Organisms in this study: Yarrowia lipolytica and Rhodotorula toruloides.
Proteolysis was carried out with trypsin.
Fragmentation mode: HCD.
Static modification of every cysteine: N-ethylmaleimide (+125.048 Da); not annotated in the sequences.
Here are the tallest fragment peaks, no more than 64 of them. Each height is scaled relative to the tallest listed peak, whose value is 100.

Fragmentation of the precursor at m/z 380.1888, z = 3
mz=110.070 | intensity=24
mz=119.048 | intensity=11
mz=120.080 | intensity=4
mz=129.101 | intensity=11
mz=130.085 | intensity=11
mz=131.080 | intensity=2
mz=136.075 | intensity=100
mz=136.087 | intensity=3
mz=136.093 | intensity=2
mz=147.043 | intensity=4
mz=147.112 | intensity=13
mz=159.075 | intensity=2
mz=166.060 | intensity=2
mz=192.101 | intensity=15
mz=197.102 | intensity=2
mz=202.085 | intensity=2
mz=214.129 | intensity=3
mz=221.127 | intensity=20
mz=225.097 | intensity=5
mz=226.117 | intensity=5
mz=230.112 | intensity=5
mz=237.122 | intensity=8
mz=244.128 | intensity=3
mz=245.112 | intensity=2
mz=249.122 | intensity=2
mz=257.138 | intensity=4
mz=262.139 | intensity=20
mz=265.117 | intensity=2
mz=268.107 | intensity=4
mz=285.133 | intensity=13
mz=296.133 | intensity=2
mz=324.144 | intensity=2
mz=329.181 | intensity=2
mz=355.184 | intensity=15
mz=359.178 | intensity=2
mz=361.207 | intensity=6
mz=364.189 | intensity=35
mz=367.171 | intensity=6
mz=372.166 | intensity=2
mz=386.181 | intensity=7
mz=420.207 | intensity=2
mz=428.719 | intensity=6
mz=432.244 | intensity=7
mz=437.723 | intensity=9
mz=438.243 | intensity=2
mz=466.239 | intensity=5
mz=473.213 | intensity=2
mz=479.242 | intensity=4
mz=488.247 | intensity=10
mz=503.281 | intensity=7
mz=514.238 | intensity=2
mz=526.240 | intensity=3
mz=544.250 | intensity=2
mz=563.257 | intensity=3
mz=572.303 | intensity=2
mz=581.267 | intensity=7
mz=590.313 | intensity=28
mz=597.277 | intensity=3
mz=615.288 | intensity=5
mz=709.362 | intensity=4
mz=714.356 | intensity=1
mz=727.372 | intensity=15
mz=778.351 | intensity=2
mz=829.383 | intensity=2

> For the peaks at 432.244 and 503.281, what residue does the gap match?
The spacing comes out at 71.037. That corresponds to alanine (A), residue mass 71.037.

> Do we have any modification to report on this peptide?
No modification to report.

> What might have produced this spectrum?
{"YTFHSAAVDK": "very high"}

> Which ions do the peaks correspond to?
110.070 immonium H | 120.080 immonium F | 129.101 y1-18 | 130.085 y1-17 | 131.080 internal SA-28 | 136.075 immonium Y | 147.112 y1 | 159.075 internal SA | 197.102 internal HS-28 | 221.127 internal TF-28 | 225.097 internal HS | 230.112 internal SAA | 237.122 a2 | 244.128 y2-18 | 245.112 y2-17 | 249.122 internal TF | 257.138 internal FH-28 | 262.139 y2 | 265.117 b2 | 285.133 internal FH | 296.133 internal HSA | 329.181 internal SAAV | 355.184 y7-18^2+ | 361.207 y3 | 364.189 y7^2+ | 367.171 internal HSAA | 372.166 internal FHS | 386.181 internal TFH | 428.719 y8-18^2+ | 432.244 y4 | 437.723 y8^2+ | 473.213 internal TFHS | 479.242 y9-18^2+ | 488.247 y9^2+ | 503.281 y5 | 572.303 y6-18 | 590.313 y6 | 709.362 y7-18 | 727.372 y7 | 778.351 b7

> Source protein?
Inositol-3-phosphate synthase (Rt10032_c11g4391, A0A511KLL7, Rhodotorula toruloides), residues 77 to 86 (shared; other genes: 1).

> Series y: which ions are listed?
y1, y2, y3, y4, y5, y6, y7, y8 and y9.

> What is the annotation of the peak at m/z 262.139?
The ion at m/z 262.139 is y2, corresponding to the last 2 residues (DK), charge 1+.